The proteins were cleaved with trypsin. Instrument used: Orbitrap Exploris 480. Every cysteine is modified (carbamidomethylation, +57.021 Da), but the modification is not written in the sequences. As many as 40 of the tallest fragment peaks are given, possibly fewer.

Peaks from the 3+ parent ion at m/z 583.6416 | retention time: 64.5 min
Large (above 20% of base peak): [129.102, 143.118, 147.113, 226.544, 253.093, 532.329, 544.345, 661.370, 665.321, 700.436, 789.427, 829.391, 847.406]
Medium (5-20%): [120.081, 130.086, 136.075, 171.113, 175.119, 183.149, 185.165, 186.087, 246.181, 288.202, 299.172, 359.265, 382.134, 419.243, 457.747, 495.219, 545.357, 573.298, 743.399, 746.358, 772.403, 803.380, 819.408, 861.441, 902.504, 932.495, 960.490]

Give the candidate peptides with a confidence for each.
FVRGDNGTIQELMLR
P(correct): 0.99
Competing matches: none

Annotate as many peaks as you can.
* 120.081 = F immonium
* 175.119 = y1
* 288.202 = y2
* 419.243 = y3
* 532.329 = y4
* 661.370 = y5
* 665.321 = y12-17(2+)
* 746.358 = b7
* 772.403 = y6-17
* 789.427 = y6
* 819.408 = a8
* 829.391 = b8-18
* 847.406 = b8
* 902.504 = y7
* 932.495 = a9
* 960.490 = b9

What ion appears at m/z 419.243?
m/z 419.243: y3, the last 3 residues (MLR), charge 1+.

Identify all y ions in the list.
y1, y2, y3, y4, y5, y6 and y7.